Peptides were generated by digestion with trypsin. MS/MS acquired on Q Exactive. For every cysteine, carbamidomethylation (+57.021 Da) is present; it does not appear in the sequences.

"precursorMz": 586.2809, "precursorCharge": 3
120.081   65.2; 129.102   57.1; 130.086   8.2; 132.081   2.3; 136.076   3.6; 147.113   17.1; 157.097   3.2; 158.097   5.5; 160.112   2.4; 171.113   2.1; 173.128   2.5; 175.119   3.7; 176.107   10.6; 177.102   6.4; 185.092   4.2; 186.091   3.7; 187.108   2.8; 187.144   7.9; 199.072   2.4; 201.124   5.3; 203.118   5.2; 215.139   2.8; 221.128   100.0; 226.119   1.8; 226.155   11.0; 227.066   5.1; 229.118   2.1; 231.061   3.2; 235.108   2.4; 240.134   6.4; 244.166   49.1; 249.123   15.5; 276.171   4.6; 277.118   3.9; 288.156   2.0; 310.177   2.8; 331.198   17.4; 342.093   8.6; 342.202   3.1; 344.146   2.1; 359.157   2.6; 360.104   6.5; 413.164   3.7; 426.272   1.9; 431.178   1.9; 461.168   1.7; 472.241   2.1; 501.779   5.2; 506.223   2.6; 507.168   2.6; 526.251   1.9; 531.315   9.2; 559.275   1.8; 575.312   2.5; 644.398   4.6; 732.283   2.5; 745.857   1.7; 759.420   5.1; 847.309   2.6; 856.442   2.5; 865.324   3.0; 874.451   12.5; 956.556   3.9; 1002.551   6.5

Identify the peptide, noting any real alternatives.
- TFEDDFKDDISLSPK - 99%

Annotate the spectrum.
immonium F = 120.081, y1-H2O = 129.102, y1-NH3 = 130.086, y1 = 147.113, y3-H2O 2+ = 157.097, internal IS-CO = 173.128, internal SP = 185.092, internal IS = 201.124, a2 = 221.128, y2-H2O = 226.155, internal DI = 229.118, internal DD = 231.061, y2 = 244.166, b2 = 249.123, internal FK = 276.171, internal FE = 277.118, internal SLS = 288.156, y3 = 331.198, internal EDD-H2O = 342.093, internal DDI = 344.146, internal KDD = 359.157, internal EDD = 360.104, y4-H2O = 426.272, internal DDIS = 431.178, internal KDDI = 472.241, y9 2+ = 501.779, internal DDFK = 506.223, y5 = 531.315, y10 2+ = 575.312, y6 = 644.398, y13-H2O 2+ = 745.857, y7 = 759.420, y8-H2O = 856.442, y8 = 874.451, y9 = 1002.551

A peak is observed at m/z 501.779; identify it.
m/z 501.779 corresponds to y9 2+, i.e. the last 9 residues (KDDISLSPK), charge 2+.

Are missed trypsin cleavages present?
Missed cleavage count: 1; located after K7.

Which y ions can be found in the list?
y1, y2, y3, y5, y6, y7, y8, y9 and y10.